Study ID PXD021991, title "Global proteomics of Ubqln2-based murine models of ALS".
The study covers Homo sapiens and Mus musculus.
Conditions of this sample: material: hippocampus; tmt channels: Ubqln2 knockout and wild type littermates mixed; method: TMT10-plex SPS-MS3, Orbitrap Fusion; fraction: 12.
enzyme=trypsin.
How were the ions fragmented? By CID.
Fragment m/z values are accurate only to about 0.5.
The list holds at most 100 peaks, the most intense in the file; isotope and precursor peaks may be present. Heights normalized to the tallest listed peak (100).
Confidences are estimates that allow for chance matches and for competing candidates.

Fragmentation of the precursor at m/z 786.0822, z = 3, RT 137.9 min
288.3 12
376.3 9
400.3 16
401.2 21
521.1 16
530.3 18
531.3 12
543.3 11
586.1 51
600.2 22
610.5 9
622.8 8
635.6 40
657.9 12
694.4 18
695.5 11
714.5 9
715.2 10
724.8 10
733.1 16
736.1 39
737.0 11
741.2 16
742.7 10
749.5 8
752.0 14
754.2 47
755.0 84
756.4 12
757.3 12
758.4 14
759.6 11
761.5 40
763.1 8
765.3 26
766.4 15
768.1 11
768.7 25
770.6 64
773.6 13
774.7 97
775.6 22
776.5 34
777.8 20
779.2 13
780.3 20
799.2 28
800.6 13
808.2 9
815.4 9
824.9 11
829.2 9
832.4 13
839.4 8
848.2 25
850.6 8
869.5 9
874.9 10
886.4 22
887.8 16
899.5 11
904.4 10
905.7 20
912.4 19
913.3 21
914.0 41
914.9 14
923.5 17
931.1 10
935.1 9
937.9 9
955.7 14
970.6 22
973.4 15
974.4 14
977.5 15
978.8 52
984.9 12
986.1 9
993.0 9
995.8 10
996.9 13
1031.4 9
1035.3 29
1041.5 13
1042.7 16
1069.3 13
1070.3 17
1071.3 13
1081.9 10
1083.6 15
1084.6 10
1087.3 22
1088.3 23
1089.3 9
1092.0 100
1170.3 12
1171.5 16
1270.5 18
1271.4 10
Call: [TMT6plex]-AEIGQAIEEVNSNNQELLR
Assignment confidence: very strong, 99%
Mods: a TMT 6/10/11-plex tag on the N-terminus; Molecular formula: C96[13C]4H167N28[15N]O36; Monoisotopic mass: 2355.2233 Da; Precursor mass error: +0.6 ppm; Bonds covered: 13 of 18; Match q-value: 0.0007; Order not fixed by the main ion series: A1-I3, Q5-A6, N13-Q15
Marked peaks: y2 at 288.3; y3 at 401.2; y4 at 530.3; b3 at 543.3; b9++ at 586.1; b4 at 600.2; b10++ at 635.6; b12++ at 736.1; y13++ at 779.2; precursor-H2O+++ at 780.3; b6 at 799.2; y7 at 886.4; b7 at 912.4; b15++ at 914.0; y8 at 973.4; b16++ at 978.8; b8 at 1041.5; b18++ at 1092.0